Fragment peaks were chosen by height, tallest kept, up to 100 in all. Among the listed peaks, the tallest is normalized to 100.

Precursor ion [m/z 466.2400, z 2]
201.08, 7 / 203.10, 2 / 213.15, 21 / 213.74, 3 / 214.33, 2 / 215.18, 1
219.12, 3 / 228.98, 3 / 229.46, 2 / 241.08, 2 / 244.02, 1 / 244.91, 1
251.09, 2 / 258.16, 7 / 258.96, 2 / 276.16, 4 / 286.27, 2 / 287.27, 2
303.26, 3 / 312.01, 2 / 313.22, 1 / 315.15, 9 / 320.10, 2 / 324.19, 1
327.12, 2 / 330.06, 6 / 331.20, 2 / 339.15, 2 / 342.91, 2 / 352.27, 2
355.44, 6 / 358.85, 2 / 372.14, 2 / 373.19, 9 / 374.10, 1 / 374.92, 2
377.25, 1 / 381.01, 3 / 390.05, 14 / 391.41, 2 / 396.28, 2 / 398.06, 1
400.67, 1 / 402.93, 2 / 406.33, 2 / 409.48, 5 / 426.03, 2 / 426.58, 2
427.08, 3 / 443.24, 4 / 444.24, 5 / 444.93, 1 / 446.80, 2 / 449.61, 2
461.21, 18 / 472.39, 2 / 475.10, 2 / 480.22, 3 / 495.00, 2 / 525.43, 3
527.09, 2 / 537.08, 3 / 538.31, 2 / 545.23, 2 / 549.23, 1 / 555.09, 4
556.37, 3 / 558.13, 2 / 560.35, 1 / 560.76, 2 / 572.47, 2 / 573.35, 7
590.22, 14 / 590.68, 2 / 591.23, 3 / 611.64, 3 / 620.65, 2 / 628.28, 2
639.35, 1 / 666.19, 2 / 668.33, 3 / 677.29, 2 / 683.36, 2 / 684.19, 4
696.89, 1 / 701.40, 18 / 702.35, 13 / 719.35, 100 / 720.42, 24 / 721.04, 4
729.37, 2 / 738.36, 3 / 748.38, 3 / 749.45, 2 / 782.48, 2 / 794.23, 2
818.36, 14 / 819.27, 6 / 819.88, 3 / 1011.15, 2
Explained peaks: 276.16 is y2, 390.05 is y3, 461.21 is y4, 590.22 is y5, 719.35 is y6, 818.36 is y7, 213.15 is b2, 258.16 is y2-H2O, 373.19 is y3-NH3, 444.24 is y4-NH3, 374.10 is y3-NH3 isotope, 720.42 is y6 isotope, 819.27 is y7 isotope
Peptide call: LVEEANEK [confident, 99%]
Theoretical neutral mass: 930.4658 Da | Bond coverage: 6 of 7 | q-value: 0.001 | Neutral mass: 930.465 Da | Stretches of unproven order: E7-K8

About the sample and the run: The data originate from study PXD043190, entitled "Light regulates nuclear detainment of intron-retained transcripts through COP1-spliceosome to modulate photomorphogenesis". Origin (species): Arabidopsis thaliana. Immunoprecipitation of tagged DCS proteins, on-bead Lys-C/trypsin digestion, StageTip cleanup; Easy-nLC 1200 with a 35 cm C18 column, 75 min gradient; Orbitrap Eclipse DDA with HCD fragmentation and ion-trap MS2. Recorded for this sample: genotype: DCS6 overexpression (YFP tag); treatment: immunoprecipitation bait DCS6 (YFP tag). Digest: trypsin. Ion dissociation was performed by HCD. Expect fragment mass errors of up to 0.5 m/z.